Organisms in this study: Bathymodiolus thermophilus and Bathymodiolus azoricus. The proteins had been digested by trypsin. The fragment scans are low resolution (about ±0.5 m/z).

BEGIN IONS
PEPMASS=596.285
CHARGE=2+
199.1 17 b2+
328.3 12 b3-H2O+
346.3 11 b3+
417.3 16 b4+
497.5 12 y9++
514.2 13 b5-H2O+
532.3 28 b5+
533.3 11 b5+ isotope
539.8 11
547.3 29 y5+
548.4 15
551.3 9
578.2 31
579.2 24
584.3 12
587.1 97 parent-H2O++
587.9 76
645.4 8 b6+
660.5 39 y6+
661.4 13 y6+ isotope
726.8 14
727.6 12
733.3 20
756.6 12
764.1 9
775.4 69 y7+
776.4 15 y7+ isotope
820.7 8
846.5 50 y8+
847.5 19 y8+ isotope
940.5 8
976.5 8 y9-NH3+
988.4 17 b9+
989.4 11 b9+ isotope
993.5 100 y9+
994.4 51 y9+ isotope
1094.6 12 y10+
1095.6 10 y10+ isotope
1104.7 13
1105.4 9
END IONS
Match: PTFADINNDGK (prob. 99%)
Mods: none | Elemental formula: C51H78N14O19 | Monoisotopic mass: 1190.5568 Da | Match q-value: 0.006 | Observed mass: 1190.555 Da | Stretches of unproven order: N7-D9, G10-K11